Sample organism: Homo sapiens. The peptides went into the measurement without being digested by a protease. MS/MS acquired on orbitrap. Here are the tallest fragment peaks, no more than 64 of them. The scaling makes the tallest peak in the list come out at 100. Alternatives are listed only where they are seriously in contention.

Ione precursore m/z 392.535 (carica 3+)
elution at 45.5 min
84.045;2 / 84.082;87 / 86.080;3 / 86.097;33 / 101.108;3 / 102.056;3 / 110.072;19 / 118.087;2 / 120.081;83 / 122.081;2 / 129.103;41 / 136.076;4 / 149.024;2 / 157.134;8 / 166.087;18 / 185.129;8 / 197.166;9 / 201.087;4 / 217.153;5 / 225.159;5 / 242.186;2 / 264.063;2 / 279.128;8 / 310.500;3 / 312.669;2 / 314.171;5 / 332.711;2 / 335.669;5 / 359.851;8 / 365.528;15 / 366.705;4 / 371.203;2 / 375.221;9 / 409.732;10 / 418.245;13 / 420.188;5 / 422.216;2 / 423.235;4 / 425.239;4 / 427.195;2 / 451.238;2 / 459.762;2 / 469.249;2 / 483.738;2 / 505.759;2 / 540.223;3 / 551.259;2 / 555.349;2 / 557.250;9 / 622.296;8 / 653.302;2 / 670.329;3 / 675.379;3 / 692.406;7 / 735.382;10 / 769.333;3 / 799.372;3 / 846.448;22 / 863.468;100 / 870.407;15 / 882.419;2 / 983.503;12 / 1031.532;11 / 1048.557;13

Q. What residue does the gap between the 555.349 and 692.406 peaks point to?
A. The gap is 137.057, which matches histidine (H), residue mass 137.059.

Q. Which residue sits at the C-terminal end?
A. F, that is, phenylalanine.

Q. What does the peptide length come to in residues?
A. It contains 10 residues.

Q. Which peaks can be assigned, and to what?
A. 166.09 [y(1) +F], 242.19 [b(2) +KL], 555.35 [b(5) +AEL], 692.41 [b(6) +H], 375.22 [b(7)++ +G], 863.47 [b(8) +N], 505.76 [b(9)++ +M[Oxidation]], 420.19 [y(4)-CH4SO], 557.25 [y(5)-CH4SO], 670.33 [y(6)-CH4SO], 799.37 [y(7)-CH4SO], 870.41 [y(8)-CH4SO], 225.16 [b(2)-NH3], 425.24 [b(4)-NH3], 675.38 [b(6)-NH3], 366.71 [b(7)-NH3++], 846.45 [b(8)-NH3], 423.24 [b(8)-H2O++], 101.11 [a(1)], 371.20 [precursor-CH4SO+++], 157.13 [int LA-CO], 185.13 [int LA], 201.09 [int AE], 314.17 [int LAE], 422.22 [int LHGN], 84.05 [immonium E-H2O], 84.08 [immonium K-NH3], 86.10 [immonium L/I], 102.06 [immonium E], 110.07 [immonium H], 120.08 [immonium F]

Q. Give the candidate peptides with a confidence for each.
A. KLAELHGNM[Oxidation]F [0.99]

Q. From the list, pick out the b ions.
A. b2, b5, b6, b7, b8 and b9.